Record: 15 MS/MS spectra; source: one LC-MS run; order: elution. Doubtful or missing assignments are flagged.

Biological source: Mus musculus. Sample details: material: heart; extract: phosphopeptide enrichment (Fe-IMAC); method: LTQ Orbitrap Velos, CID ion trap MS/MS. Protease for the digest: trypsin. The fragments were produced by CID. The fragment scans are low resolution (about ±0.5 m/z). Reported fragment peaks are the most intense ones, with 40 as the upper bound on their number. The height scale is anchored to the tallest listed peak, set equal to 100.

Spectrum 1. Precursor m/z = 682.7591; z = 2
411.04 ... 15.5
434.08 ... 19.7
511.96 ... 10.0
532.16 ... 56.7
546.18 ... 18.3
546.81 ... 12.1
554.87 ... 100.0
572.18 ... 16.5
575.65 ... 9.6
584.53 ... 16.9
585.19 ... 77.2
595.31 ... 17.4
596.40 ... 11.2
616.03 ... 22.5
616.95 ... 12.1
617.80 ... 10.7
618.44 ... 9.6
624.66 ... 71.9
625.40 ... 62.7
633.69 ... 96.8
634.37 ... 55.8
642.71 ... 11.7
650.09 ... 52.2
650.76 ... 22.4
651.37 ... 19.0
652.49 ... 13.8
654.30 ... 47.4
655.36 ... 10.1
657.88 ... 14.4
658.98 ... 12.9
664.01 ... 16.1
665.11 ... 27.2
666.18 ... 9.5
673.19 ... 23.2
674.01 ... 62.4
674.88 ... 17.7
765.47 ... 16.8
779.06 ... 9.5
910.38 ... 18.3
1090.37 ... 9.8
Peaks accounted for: y3 +S(+79.97)PK 411.04 | y6 +GSV 654.30 | y9 +GAQ 910.38 | b5 511.96 | y11-H3PO4^2+ 554.87 | precursor-H3PO4^2+ 633.69 | precursor-H2O^2+ 674.01 | y6 13C 655.36
Ranking:
#1 ASS(+79.97)EGAQGSVS(+79.97)PK, leaning, 65%
#2 AS(+79.97)SEGAQGSVS(+79.97)PK, doubtful, 20%
The fragments leave the site open.
Measured neutral mass: 1363.504 Da

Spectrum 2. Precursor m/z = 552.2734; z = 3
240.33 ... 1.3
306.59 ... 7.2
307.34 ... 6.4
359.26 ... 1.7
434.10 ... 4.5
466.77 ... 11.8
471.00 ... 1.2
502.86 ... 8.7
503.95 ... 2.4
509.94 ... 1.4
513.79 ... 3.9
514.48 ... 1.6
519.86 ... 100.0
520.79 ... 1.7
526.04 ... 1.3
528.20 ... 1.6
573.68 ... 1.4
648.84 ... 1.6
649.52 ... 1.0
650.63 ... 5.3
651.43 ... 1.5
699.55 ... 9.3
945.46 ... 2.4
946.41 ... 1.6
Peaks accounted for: y5^2+ 306.59 | y13^2+ 699.55 | y13^3+ 466.77 | b10-H3PO4 945.46 | precursor-H3PO4^3+ 519.86 | b10-H3PO4 13C 946.41
Ranking:
#1 (+42.01)-SQPGPKPAAS(+79.97)PRPSR, fairly confident, 90%
Modified residues: acetylation on the N-terminus and phosphorylation on S10
Monoisotopic mass: 1653.7988 Da
Matched intensity: 73%
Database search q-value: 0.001
Measured neutral mass: 1653.798 Da
Order not shown by the fragments: S1-Q2, P3-S10, P11-R15

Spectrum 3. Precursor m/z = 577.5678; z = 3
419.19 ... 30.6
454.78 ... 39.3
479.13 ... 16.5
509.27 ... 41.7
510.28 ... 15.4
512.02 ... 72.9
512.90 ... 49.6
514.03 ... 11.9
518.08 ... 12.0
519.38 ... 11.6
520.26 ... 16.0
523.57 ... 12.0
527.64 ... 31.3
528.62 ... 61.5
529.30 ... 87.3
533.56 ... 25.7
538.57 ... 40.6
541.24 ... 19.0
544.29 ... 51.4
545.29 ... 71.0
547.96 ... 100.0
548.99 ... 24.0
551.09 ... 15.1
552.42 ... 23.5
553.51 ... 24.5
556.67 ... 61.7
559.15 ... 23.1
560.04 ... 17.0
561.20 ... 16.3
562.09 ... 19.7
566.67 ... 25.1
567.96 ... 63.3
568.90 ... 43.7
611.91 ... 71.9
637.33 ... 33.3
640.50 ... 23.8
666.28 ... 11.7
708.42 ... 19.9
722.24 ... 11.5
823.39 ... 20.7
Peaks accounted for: y5 509.27 | y6 +Q 637.33 | y7 +A 708.42 | y8 +D 823.39 | b4 518.08 | b7^2+ +DFG 419.19 | b8^2+ +A 454.78 | b9^2+ +D 512.02 | b10^2+ +A 547.96 | b11^2+ +Q 611.91 | b12^2+ +G 640.50 | precursor-H3PO4^3+ 545.29 | y5 13C 510.28
Ranking:
#1 RHS(+79.97)GDFGADAQGAM(+15.99)SK, fairly confident, 90%
Modified residues: phosphorylation on S3 and oxidation on M14
Monoisotopic mass: 1729.6879 Da
Matched intensity: 40%
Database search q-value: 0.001
Measured neutral mass: 1729.682 Da
Order not shown by the fragments: R1-G4, D5-G7, A13-K16

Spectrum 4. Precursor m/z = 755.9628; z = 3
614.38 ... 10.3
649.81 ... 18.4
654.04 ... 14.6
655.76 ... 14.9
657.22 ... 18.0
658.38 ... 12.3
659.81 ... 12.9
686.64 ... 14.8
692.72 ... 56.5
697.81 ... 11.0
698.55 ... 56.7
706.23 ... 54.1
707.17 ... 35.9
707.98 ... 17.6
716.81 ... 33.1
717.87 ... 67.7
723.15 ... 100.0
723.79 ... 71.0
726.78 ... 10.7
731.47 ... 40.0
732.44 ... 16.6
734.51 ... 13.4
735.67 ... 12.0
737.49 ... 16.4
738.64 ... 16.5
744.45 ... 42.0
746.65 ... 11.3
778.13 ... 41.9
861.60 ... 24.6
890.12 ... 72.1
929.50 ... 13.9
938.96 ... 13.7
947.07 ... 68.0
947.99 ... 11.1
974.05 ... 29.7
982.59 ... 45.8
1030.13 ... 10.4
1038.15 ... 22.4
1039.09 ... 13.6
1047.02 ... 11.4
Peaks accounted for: y16^2+ 778.13 | y17^2+ +S(+79.97) 861.60 | y18^2+ +G 890.12 | y19^2+ +N 947.07 | y20^2+ +A 982.59 | y21^2+ +E 1047.02 | y21^3+ 698.55 | b14^2+ 692.72 | b16-H3PO4^2+ 744.45 | precursor-H3PO4^3+ 723.15
Ranking:
#1 (+42.01)-MEANGS(+79.97)PGTSGSANDSQHDPGK, fairly confident, 85%
Modified residues: acetylation on the N-terminus and phosphorylation on S6
Monoisotopic mass: 2264.8641 Da
Matched intensity: 44%
Measured neutral mass: 2264.867 Da
Order not shown by the fragments: P7-N14, D15-K22

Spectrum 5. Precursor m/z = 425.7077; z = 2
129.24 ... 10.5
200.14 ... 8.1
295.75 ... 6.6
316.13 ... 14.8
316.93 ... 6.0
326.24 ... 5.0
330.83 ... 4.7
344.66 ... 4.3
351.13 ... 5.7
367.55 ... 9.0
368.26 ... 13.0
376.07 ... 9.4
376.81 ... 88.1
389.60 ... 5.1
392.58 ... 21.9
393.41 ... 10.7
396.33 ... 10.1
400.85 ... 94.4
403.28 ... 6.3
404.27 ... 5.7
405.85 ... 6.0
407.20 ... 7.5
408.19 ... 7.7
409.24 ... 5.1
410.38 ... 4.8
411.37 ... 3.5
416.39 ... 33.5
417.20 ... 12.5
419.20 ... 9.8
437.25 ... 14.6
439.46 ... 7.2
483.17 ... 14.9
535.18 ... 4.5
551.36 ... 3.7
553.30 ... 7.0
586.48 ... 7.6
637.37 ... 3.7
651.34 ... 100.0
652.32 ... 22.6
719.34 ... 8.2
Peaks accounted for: y3 +PSL 316.13 | y4 +S(+79.97) 483.17 | y6 +PA 651.34 | b2 +AK 200.14 | b4 +PA 368.26 | b5 +S(+79.97) 535.18 | b7 +PS 719.34 | y6-H3PO4 553.30 | b5-H3PO4 437.25 | precursor-H3PO4^2+ 376.81 | precursor-H2O^2+ 416.39 | y6 13C 652.32
Ranking:
#1 AKPAS(+79.97)PSL, confident, 98%
Modified residues: phosphorylation on S5
Monoisotopic mass: 849.3997 Da
Matched intensity: 53%
Measured neutral mass: 849.401 Da
Order not shown by the fragments: A1-K2, P3-A4, P6-S7

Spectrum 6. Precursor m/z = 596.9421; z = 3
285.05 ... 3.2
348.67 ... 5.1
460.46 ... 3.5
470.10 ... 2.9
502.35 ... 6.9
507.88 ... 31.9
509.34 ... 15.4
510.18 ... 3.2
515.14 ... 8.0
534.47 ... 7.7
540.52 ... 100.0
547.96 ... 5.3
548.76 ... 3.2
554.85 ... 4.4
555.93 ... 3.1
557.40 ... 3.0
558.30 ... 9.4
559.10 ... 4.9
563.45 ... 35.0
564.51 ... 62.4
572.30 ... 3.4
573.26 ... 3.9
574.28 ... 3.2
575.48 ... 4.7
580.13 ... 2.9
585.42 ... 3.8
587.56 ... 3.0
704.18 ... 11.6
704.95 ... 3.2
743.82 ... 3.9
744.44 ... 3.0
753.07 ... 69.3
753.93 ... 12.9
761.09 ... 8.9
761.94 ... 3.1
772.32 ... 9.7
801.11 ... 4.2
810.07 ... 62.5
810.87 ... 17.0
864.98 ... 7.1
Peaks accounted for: y9^2+ 509.34 | y14^2+ 753.07 | y15^2+ +N 810.07 | y15^3+ 540.52 | b3 +AVN 285.05 | b8 772.32 | y15-H3PO4^2+ 761.09 | y15-H3PO4^3+ 507.88 | y13^2+ or y14-H3PO4^2+ 704.18 | precursor-H3PO4^3+ 564.51
Ranking:
#1 AVNPTM(+15.99)AAPGS(+79.97)PSLSHR, leaning, 75%
#2 AVNPTM(+15.99)AAPGSPSLS(+79.97)HR, doubtful, 10%
#3 AVNPTM(+15.99)AAPGSPS(+79.97)LSHR, doubtful, 5%
The fragments leave the site open.
Measured neutral mass: 1787.804 Da

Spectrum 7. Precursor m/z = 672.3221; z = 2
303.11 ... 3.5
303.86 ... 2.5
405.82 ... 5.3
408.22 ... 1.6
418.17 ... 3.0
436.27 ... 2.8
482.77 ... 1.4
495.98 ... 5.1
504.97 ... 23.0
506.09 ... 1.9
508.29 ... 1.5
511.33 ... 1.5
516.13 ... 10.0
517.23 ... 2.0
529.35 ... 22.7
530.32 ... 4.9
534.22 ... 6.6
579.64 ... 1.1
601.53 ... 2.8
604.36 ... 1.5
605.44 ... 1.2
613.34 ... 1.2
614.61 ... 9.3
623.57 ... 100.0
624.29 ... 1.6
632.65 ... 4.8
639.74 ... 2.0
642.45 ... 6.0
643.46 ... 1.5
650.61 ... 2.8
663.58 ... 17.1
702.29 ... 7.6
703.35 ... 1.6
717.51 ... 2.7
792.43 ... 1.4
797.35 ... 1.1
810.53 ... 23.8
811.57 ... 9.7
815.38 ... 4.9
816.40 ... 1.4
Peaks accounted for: y2 +KR 303.11 | y4 +PE 529.35 | y5 +L 642.45 | y7 +PA 810.53 | y7^2+ 405.82 | y9^2+ +PT 504.97 | b5 534.22 | b7 +PA 702.29 | b8 +L 815.38 | b5-H3PO4 436.27 | b5-H2O 516.13 | b7-H3PO4 604.36 | b8-H3PO4 717.51 | precursor-H3PO4^2+ 623.57 | precursor-H2O^2+ 663.58 | y4 13C 530.32 | y5 13C 643.46 | b7 13C 703.35 | y7 13C 811.57 | b8 13C 816.40
Ranking:
#1 (-17.03)-QGS(+79.97)PTPALPEKR, leaning, 80%
#2 (-17.03)-QGSPT(+79.97)PALPEKR, doubtful, 5%
The fragments leave the site open.
Measured neutral mass: 1342.630 Da

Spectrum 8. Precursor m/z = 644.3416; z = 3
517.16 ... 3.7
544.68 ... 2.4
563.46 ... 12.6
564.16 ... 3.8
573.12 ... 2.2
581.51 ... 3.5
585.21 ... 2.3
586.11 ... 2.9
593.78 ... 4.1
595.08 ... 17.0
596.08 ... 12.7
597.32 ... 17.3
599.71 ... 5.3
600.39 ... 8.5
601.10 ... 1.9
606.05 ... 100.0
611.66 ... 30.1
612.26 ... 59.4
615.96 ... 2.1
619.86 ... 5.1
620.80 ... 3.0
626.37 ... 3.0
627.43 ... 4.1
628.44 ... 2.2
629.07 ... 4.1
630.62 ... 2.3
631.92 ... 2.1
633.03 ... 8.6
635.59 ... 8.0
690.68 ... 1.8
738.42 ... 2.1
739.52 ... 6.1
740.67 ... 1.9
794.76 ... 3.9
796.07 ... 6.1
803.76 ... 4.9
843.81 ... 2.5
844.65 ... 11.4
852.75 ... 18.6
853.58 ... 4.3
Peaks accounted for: y4 517.16 | y14^2+ 852.75 | b10^2+ 595.08 | precursor-H3PO4^3+ 611.66
Ranking:
#1 VQLLHSQNTS(+79.97)LINQKK, tentative, 55%
#2 VQLLHSQNT(+79.97)SLINQKK, doubtful, 20%
#3 VQLLHS(+79.97)QNTSLINQKK, doubtful, 20%
The fragments leave the site open.
Measured neutral mass: 1930.003 Da

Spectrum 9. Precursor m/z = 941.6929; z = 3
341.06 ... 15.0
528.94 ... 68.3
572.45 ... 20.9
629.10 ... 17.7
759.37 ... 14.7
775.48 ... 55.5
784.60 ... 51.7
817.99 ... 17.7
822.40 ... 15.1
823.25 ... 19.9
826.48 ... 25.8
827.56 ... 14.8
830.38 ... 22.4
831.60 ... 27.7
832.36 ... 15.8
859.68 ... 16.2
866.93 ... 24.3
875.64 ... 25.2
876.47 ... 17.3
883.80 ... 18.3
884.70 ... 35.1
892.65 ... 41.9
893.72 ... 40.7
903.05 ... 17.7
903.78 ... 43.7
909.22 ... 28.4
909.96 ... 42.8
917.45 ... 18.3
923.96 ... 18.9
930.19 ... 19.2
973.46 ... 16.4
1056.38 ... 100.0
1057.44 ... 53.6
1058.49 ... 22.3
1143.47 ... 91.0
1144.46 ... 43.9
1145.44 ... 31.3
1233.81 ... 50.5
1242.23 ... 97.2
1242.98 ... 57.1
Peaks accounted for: y5 759.37 | y6 +A 830.38 | y8 +PE 1056.38 | y8^2+ 528.94 | y9 +S 1143.47 | y9^2+ 572.45 | y10^2+ +L 629.10 | y21^2+ 1242.23 | b4 341.06 | b15^2+ 784.60 | b17^2+ +LS 884.70 | y16-H2O^2+ 973.46 | b15-H2O^2+ 775.48 | b17-H2O^2+ 875.64 | b18-H3PO4^2+ 883.80 | b18-H2O^2+ 923.96 | y8 13C 1057.44 | y9 13C 1144.46
Ranking:
#1 GGPEPPAS(+79.97)SEM(+15.99)DDNSLSPEAC(+57.02)YEC(+57.02)K, tentative, 40%
#2 GGPEPPASS(+79.97)EM(+15.99)DDNSLSPEAC(+57.02)YEC(+57.02)K, doubtful, 30%
#3 GGPEPPASSEM(+15.99)DDNS(+79.97)LSPEAC(+57.02)YEC(+57.02)K, doubtful, 15%
The fragments leave the site open.
Measured neutral mass: 2822.057 Da

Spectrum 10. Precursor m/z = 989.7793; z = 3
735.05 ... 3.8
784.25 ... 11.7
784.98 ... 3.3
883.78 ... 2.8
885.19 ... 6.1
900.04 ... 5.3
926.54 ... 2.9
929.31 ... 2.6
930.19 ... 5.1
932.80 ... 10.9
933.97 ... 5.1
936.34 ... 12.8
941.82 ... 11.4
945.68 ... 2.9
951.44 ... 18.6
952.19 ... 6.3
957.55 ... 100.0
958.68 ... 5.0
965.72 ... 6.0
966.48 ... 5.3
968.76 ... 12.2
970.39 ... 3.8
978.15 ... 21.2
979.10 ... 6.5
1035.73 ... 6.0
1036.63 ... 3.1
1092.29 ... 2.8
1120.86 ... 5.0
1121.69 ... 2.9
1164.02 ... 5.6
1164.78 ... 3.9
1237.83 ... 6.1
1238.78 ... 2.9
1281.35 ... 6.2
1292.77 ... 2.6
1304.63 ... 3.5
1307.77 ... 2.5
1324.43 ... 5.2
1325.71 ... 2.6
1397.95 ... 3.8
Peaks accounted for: y14^2+ 784.25 | y18^2+ 978.15 | y19^2+ +D 1035.73 | y20^2+ +L 1092.29 | y22^2+ +SG 1164.02 | y23^2+ +M(+15.99) 1237.83 | y24^2+ +S 1281.35 | y26^3+ +FS 932.80 | y14-H3PO4^2+ 735.05 | precursor-H3PO4^3+ 957.55
Ranking:
#1 ATFSSM(+15.99)SGLDSVSDSGEGRGS(+79.97)PLREVSR, tentative, 60%
#2 ATFSSM(+15.99)SGLDSVSDS(+79.97)GEGRGSPLREVSR, doubtful, 15%
#3 ATFSSM(+15.99)SGLDSVSDSGEGRGSPLREVS(+79.97)R, doubtful, 10%
The fragments leave the site open.
Measured neutral mass: 2966.316 Da

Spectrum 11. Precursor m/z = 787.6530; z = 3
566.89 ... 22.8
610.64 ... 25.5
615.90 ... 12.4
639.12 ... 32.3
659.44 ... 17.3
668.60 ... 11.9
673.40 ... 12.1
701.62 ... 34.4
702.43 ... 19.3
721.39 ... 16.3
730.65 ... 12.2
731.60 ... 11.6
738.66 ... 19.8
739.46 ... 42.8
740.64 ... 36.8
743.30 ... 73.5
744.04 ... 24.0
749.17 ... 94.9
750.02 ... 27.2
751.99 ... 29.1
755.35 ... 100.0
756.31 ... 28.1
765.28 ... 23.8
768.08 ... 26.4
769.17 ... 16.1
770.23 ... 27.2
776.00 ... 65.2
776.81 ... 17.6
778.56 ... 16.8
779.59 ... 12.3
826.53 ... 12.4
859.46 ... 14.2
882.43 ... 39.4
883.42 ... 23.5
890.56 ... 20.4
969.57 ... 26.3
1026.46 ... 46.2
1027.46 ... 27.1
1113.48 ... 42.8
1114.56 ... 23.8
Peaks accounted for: y7 882.43 | y8 +S 969.57 | y9 +G 1026.46 | y10 +S 1113.48 | y12^2+ +C(+57.02)Q 701.62 | y13^2+ +T 751.99 | y16^2+ +GGY 890.56 | b9 859.46 | b13^2+ 668.60 | b12-H2O^2+ 615.90 | b13-H2O^2+ 659.44 | y5 or b7 639.12 | precursor-H3PO4^3+ 755.35 | y7 13C 883.42 | y9 13C 1027.46 | y10 13C 1114.56
Ranking:
#1 AS(+79.97)SKGAGGYTC(+57.02)QSGSGWDEFTK, tentative, 40%
#2 ASS(+79.97)KGAGGYTC(+57.02)QSGSGWDEFTK, tentative, 40%
The fragments leave the site open.
Measured neutral mass: 2359.937 Da

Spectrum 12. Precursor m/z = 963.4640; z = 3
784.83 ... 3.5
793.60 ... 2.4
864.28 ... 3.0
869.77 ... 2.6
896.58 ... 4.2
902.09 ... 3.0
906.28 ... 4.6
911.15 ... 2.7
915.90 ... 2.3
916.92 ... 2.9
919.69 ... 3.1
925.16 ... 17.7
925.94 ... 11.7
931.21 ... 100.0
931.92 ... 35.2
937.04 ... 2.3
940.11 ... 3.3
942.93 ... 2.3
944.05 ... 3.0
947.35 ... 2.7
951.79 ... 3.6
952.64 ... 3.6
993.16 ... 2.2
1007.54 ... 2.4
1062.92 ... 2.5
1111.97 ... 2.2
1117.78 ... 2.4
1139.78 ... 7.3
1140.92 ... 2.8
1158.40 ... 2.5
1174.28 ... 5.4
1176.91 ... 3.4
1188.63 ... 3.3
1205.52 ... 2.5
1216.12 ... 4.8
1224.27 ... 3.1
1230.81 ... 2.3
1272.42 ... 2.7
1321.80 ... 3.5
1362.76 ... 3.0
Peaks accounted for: y21^2+ 1224.27 | b11 1205.52 | y14-H3PO4^2+ 793.60 | b23-H3PO4^2+ 1272.42 | precursor-H3PO4^3+ 931.21
Ranking:
#1 ALQEAHQQALDDLQAEEDKVNT(+79.97)LTK, tentative, 45%
#2 ALQEAHQQALDDLQAEEDKVNTLT(+79.97)K, tentative, 40%
The fragments leave the site open.
Measured neutral mass: 2887.370 Da

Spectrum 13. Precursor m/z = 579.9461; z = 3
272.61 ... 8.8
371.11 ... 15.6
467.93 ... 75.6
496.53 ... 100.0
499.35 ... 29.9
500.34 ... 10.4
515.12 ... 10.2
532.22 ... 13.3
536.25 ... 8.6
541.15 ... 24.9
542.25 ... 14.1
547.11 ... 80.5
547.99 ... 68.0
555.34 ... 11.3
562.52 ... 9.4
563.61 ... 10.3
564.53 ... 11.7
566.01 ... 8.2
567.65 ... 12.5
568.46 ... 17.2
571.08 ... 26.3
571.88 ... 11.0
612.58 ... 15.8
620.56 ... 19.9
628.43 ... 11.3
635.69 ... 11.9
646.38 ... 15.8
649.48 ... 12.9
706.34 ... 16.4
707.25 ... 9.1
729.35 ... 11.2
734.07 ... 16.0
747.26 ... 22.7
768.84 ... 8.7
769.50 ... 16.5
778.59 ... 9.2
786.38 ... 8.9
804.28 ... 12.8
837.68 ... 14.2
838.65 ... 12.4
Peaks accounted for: y4 499.35 | y5 +L 612.58 | y7 +PQ 837.68 | y8^2+ +P 467.93 | y9^2+ +G 496.53 | y10^2+ +T 547.11 | y11^2+ +Y 628.43 | y13^2+ +S(+79.97)D 769.50 | b5 646.38 | b6 +T 747.26 | b7 +G 804.28 | b11^2+ 620.56 | b13^2+ +QV 734.07 | b6-H2O 729.35 | b7-H3PO4 706.34 | b10-H3PO4^2+ 515.12 | b12-H3PO4^2+ 635.69 | y3 or y6^2+ 371.11 | y4 13C 500.34 | b7-H3PO4 13C 707.25
Ranking:
#1 SLS(+79.97)DYTGPPQLQVPR, fairly confident, 90%
#2 S(+79.97)LSDYTGPPQLQVPR, doubtful, 5%
The fragments leave the site open.
Modified residues: phosphorylation on S3
Monoisotopic mass: 1736.8135 Da
Matched intensity: 63%
Measured neutral mass: 1736.816 Da
Order not shown by the fragments: S1-L2, S3-D4, P9-Q10, Q12-V13, P14-R15

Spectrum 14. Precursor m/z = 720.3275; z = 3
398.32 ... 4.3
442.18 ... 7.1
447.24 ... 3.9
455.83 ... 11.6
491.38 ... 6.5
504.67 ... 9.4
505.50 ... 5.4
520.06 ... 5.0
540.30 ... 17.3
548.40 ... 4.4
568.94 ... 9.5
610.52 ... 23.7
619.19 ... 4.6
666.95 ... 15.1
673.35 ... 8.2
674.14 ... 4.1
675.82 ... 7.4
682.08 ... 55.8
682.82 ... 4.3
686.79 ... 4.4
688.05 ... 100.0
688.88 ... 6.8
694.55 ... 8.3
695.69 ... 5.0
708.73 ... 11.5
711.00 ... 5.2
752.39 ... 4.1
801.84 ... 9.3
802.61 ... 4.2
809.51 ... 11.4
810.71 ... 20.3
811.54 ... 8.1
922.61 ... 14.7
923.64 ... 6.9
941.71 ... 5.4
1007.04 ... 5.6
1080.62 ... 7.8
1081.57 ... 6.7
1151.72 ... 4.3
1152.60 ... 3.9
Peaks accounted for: y6 694.55 | y7 +D 809.51 | y8 +L 922.61 | y10 +GT 1080.62 | y11 +A 1151.72 | y15^2+ 810.71 | b7^2+ 447.24 | b8^2+ +D 504.67 | b10^2+ +AG 568.94 | b12^2+ +TL 675.82 | b18^2+ 1007.04 | b4-H3PO4 442.18 | b7-H3PO4^2+ 398.32 | b8-H3PO4^2+ 455.83 | b9-H3PO4^2+ 491.38 | b10-H3PO4^2+ 520.06 | b11-H2O^2+ 610.52 | b12-H2O^2+ 666.95 | b4 or b9^2+ 540.30 | precursor-H3PO4^3+ 688.05 | y8 13C 923.64 | y10 13C 1081.57 | y11 13C 1152.60
Ranking:
#1 RTS(+79.97)DSHEDAGTLDFSSLLK, tentative, 50%
#2 RT(+79.97)SDSHEDAGTLDFSSLLK, doubtful, 35%
#3 RTSDS(+79.97)HEDAGTLDFSSLLK, doubtful, 10%
The fragments leave the site open.
Measured neutral mass: 2157.961 Da

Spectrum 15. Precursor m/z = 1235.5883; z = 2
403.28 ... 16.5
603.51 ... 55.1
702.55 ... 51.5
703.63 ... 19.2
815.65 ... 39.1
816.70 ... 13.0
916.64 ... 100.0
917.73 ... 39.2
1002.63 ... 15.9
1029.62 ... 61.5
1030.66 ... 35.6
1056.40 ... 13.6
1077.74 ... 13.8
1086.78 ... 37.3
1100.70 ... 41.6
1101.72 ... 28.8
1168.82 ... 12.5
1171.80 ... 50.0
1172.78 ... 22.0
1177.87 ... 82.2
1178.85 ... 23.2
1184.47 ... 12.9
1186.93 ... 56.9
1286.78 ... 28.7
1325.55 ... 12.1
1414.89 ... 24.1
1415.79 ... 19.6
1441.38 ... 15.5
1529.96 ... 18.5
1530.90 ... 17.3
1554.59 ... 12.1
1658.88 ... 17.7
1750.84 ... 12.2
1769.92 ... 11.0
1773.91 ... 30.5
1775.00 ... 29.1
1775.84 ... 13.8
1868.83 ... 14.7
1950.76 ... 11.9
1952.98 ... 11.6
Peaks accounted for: y3 +LDR 403.28 | y5 +TV 603.51 | y6 +V 702.55 | y7 +I 815.65 | y8 +T 916.64 | y9 +L 1029.62 | y10 +A 1100.70 | y11 +A 1171.80 | y12 +D 1286.78 | y13 +Q 1414.89 | y14 +D 1529.96 | y15 +E 1658.88 | y16 +D 1773.91 | y18^2+ +TE 1002.63 | b9 1056.40 | b10 +Q 1184.47 | b13 +DAA 1441.38 | b14 +L 1554.59 | b16-H2O 1750.84 | b17-H3PO4 1769.92 | b18-H2O 1950.76 | b10-H3PO4 or y20-H2O^2+ 1086.78 | precursor-H3PO4^2+ 1186.93 | y6 13C 703.63 | y7 13C 816.70 | y8 13C 917.73 | y9 13C 1030.66 | y10 13C 1101.72 | y11 13C 1172.78 | y13 13C 1415.79 | y14 13C 1530.90 | y16 13C 1775.00
Ranking:
#1 LS(+79.97)SVTEDEDQDAALTIVTVLDR, tentative, 50%
#2 LSS(+79.97)VTEDEDQDAALTIVTVLDR, tentative, 40%
#3 LSSVT(+79.97)EDEDQDAALTIVTVLDR, doubtful, 5%
The fragments leave the site open.
Measured neutral mass: 2469.162 Da